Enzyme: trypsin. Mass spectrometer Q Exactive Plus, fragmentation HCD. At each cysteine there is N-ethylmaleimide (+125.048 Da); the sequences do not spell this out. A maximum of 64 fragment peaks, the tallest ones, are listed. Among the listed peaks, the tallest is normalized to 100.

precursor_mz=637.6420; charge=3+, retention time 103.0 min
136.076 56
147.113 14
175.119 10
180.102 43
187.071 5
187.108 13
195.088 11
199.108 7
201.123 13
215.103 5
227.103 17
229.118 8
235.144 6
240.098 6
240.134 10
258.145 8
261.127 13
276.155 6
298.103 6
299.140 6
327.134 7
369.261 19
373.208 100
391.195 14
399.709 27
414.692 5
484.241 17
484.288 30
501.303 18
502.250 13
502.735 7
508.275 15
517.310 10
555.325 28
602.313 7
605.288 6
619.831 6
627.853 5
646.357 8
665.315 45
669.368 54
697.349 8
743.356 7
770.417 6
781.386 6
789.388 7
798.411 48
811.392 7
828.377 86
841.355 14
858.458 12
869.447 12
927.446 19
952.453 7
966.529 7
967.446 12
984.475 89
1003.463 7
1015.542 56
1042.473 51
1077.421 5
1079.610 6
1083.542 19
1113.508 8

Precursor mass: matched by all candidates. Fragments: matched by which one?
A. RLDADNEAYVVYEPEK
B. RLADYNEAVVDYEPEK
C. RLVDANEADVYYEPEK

Select C (RLVDANEADVYYEPEK). Matches (b and y ions) = 6 for A, 6 for B and 20 for C.

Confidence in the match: 0.99
Peak labels: 373.208 = y3, 984.475 = b9, 828.377 = y6, 136.076 = immonium Y, 669.368 = b6, 1042.473 = y8, 798.411 = b7, 665.315 = y5, 484.288 = b4, 555.325 = b5, 399.709 = b7 2+, 1083.542 = b10, 927.446 = y7, 369.261 = b3, 484.241 = y4-H2O, 227.103 = int(EP), 391.195 = b7-NH3 2+, 147.113 = y1, 187.108 = y3 2+, 502.250 = y4, 967.446 = b9-NH3, 869.447 = b8, 1113.508 = y9, 258.145 = y2-H2O, 327.134 = int(YY), 199.108 = int(EP-CO), 299.140 = int(YY-CO), 770.417 = a7, 781.386 = b7-NH3, 276.155 = y2, 187.071 = int(DA), 414.692 = y6 2+, 215.103 = int(VD)